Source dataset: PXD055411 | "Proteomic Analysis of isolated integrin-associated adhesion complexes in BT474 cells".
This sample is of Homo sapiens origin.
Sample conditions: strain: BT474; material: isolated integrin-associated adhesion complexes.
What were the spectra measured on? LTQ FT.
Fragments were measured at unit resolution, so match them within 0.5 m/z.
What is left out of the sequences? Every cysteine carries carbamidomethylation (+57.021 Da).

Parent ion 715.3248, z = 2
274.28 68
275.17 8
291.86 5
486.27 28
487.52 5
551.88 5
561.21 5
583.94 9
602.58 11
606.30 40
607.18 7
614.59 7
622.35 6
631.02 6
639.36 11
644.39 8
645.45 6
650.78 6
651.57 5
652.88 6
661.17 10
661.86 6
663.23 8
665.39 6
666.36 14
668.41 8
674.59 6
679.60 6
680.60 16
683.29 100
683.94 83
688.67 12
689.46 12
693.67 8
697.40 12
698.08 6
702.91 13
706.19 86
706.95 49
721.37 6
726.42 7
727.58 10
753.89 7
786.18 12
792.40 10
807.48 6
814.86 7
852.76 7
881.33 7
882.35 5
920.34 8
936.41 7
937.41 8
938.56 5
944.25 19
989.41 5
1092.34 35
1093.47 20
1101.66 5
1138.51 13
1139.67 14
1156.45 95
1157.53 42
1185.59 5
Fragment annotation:
- 274.28: y2
- 486.27: y4
- 644.39: y6
- 920.34: y8
- 606.30: y10^2+
- 639.36: b5
- 786.18: b6
- 944.25: b8
- 1156.45: b10
- 622.35: b5-17
- 1138.51: b10-18
- 706.19: precursor-18^2+
- 1157.53: b10 iso1
Proposed peptides:
- FAM[Oxidation]K[Oxidation]EM[Oxidation]GTPDVR	95%
Modifications: oxidation on M3, oxidation on K4 and oxidation on M6 | Chemical formula: C59H96N16O21S2 | Calculated monoisotopic mass: 1428.6377 Da | Intensity explained: 41% | Bonds covered: 6 of 11 | Source protein: Large ribosomal subunit protein eL31 (RPL31, P62899) | Position in protein: 52-63 | Species: Homo sapiens | Order taken from the database: F1-A2, M3-K4, G7-T8, P9-D10, V11-R12